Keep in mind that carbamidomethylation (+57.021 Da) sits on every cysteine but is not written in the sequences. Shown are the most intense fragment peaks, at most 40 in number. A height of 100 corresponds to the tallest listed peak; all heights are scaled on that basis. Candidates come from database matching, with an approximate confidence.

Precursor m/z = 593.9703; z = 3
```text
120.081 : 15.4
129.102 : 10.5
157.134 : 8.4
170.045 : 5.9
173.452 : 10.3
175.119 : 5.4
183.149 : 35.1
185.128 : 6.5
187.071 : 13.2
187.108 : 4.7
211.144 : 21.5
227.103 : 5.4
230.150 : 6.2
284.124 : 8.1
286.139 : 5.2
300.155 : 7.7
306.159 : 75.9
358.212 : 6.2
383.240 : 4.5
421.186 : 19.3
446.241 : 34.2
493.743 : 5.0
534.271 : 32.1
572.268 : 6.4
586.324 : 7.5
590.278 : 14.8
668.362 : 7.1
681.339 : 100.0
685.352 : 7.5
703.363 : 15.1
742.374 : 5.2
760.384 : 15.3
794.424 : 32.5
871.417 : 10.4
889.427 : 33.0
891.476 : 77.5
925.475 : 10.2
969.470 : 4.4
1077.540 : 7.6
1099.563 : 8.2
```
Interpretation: TKESGSIGEPLFLDMR (secure, 99%)
PTMs: none
Formula: C77H126N20O26S
Intensity explained: 89%
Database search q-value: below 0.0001
Source protein: Pyruvate-ferredoxin/flavodoxin oxidoreductase (por, A0AA86AQI5)
Position in protein: 330-345
Taxon: Sulfurospirillum multivorans
Precursor neutral mass: 1778.889 Da
Peak identities: imm F at 120.081; y1 at 175.119; PL-CO internal at 183.149; GE internal at 187.071; PL internal at 211.144; EP internal at 227.103; b2 at 230.150; GEP internal at 284.124; IGE internal at 300.155; y2 at 306.159; PLF internal at 358.212; y3 at 421.186; y7 2+ at 446.241; b10 2+ at 493.743; y4 at 534.271; b6-H2O at 572.268; PLFLD internal at 586.324; b6 at 590.278; y5 at 681.339; b7-H2O at 685.352; b7 at 703.363; b8-H2O at 742.374; b8 at 760.384; y6 at 794.424; b9-H2O at 871.417; b9 at 889.427; y7 at 891.476; y9 at 1077.540; b11 at 1099.563

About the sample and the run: Species listed for the study: Sulfurospirillum multivorans and Sulfurospirillum cavolei NBRC 109482. Experimental condition: material: cells; extract: crude extract, short SDS gel cleanup. enzyme=trypsin. Acquired on Orbitrap Fusion with HCD.